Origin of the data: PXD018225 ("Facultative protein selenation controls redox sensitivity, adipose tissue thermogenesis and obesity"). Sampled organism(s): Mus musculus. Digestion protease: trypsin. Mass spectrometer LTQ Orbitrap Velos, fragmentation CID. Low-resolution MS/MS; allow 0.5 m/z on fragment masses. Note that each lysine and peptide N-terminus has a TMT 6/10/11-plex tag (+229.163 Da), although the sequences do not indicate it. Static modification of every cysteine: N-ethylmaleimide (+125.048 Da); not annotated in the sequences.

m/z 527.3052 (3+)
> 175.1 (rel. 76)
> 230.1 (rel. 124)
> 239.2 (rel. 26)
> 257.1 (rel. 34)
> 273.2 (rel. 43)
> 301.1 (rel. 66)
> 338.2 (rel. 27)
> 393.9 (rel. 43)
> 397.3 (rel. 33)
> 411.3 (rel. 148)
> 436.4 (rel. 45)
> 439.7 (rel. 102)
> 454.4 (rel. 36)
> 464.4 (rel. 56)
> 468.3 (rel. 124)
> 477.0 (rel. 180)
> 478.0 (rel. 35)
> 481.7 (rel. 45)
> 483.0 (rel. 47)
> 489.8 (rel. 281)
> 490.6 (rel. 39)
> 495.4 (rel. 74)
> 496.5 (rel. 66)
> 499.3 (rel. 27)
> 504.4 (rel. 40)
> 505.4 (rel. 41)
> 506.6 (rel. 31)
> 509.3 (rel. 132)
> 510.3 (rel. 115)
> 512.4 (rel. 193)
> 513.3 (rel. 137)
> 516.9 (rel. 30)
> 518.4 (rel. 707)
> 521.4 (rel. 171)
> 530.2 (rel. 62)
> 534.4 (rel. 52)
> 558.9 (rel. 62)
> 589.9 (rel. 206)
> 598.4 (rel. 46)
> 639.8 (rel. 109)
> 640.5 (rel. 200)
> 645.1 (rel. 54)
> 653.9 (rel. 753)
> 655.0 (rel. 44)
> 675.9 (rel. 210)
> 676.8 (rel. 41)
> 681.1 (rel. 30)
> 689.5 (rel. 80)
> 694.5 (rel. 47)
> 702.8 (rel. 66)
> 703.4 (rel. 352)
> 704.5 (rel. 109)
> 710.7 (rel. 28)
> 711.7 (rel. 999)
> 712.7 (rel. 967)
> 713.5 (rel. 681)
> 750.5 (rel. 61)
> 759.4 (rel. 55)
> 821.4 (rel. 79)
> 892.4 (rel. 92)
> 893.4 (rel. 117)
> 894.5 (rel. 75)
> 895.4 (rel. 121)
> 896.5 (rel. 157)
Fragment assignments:
mz,ion
175.1,y1
273.2,a1
301.1,b1
411.3,b3^2+
439.7,b4^2+
464.4,b2
468.3,b5^2+
512.4,y4-H2O
521.4,prec-H2O^3+
530.2,y4
558.9,y8^2+
589.9,b7^2+
640.5,y9^2+
653.9,b8^2+
703.4,b9^2+
759.4,y7
821.4,b3
Ranked matches:
1) AYKGGDQQVR | high, 99%
PTMs: only the fixed ones; Mass error: +3.4 ppm; Bonds covered: 9 of 9; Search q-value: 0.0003; Neutral mass: 1578.894 Da